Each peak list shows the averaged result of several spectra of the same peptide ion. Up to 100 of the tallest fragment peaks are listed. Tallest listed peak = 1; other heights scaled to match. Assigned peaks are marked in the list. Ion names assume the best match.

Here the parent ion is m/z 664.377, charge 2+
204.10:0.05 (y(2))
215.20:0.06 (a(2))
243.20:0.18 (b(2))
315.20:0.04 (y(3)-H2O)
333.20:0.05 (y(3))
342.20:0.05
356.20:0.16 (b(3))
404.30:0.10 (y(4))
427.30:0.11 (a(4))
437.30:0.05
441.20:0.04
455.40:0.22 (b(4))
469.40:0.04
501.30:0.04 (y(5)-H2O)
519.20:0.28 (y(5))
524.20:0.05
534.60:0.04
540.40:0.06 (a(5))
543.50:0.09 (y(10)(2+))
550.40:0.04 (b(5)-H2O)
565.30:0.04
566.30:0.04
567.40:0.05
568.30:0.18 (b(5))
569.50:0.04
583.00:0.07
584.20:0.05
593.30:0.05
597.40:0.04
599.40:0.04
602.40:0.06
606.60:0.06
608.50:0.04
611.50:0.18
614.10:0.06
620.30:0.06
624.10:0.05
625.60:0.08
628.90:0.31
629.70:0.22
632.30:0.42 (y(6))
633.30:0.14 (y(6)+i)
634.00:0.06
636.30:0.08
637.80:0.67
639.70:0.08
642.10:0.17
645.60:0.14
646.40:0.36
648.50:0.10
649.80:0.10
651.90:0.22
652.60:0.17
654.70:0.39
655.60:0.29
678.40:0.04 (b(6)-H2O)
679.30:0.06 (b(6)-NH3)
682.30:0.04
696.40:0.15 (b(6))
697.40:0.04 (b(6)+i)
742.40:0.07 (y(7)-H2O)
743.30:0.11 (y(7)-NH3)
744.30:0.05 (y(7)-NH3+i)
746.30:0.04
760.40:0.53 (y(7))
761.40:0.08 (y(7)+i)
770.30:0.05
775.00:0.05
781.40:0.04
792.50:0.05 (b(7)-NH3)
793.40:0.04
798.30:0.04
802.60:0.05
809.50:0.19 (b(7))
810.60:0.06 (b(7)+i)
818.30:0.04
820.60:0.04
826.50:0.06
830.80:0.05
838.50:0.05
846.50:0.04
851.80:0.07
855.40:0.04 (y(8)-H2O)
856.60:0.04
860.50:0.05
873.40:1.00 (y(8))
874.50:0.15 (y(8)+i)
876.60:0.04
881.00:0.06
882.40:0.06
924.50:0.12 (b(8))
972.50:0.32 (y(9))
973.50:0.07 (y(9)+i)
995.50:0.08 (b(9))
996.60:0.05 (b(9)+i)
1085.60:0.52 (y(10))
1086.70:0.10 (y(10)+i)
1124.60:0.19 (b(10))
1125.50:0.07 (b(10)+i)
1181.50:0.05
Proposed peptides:
1. IELVLQIDAEGK (prob. 0.99)
Formula: C59H102N14O20
Monoisotopic mass: 1326.7395 Da
Matched intensity: 53%
Protein: Heat shock protein 70 homolog C57A7.12 (SPAC57A7.12, P87142)
Organism: Schizosaccharomyces pombe

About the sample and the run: The origin of the sample is Schizosaccharomyces pombe. Fragmentation = CID. Expect fragment mass errors of up to 0.5 m/z.